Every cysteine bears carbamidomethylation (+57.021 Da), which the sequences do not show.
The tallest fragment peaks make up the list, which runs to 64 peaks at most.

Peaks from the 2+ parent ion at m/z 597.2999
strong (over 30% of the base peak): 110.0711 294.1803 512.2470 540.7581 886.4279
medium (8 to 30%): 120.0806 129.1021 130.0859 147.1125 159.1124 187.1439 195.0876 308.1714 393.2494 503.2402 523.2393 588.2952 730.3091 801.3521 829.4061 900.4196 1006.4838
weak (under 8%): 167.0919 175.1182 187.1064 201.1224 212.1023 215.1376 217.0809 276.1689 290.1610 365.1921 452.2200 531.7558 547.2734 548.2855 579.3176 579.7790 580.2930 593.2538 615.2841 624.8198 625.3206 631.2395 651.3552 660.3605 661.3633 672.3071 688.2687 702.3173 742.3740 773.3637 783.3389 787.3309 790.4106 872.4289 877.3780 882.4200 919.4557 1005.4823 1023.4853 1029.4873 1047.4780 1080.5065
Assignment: LGHGSYGEVFK (0.99)
Calculated mass: 1192.5877 Da | Mass error: -2.0 ppm | Matched intensity: 76% | Cleavages seen: 10 of 10
Peaks accounted for: [(110.0711, "imm(H)"), (120.0806, "imm(F)"), (129.1021, "y(1)-H2O"), (130.0859, "y(1)-NH3"), (147.1125, "y(1)"), (167.0919, "int. GH-CO"), (195.0876, "int. GH"), (276.1689, "y(2)-H2O"), (290.1610, "y(5)++"), (294.1803, "y(2)"), (308.1714, "b(3)"), (365.1921, "b(4)"), (393.2494, "y(3)"), (452.2200, "b(5)"), (503.2402, "y(9)-H2O++"), (512.2470, "y(9)++"), (531.7558, "y(10)-H2O++"), (540.7581, "y(10)++"), (579.3176, "y(5)"), (588.2952, "precursor-H2O++"), (615.2841, "b(6)"), (672.3071, "b(7)"), (742.3740, "y(6)"), (783.3389, "b(8)-H2O"), (801.3521, "b(8)"), (829.4061, "y(7)"), (872.4289, "a(9)"), (886.4279, "y(8)"), (900.4196, "b(9)"), (1005.4823, "y(9)-H2O"), (1023.4853, "y(9)"), (1047.4780, "b(10)"), (1080.5065, "y(10)")]

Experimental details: Sample conditions: run type: standard. The data were collected using HCD fragmentation. The peptides are synthetic standards.